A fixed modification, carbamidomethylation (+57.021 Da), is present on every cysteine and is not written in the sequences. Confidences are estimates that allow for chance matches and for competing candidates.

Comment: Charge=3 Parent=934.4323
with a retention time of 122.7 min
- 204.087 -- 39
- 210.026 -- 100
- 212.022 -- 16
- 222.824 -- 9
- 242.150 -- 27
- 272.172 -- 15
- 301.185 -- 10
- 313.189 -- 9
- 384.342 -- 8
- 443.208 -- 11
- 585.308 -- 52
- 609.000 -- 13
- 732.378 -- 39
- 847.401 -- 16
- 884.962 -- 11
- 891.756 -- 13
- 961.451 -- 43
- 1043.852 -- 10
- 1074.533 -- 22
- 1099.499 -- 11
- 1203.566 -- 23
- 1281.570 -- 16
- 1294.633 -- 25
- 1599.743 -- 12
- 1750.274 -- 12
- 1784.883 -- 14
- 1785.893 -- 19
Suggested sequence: IQADAMPEHYEAELEINDFPQNAR
Certainty: 90%
Competing matches: none in contention
Calculated monoisotopic mass: 2800.2763 Da
Precursor error: -0.4 ppm
Backbone bonds with an ion: 8 of 23
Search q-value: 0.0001
Neutral mass: 2800.275 Da
Peak annotations: 585.308 -> y5+, 961.451 -> y8+, 732.378 -> y6+, 242.150 -> b2+, 1203.566 -> y10+, 1074.533 -> y9+, 847.401 -> y7+, 313.189 -> b3+

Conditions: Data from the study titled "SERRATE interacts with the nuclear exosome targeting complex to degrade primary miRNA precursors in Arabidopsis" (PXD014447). The sample is from Arabidopsis thaliana. The protease here was trypsin. Note that the instrument was Q Exactive.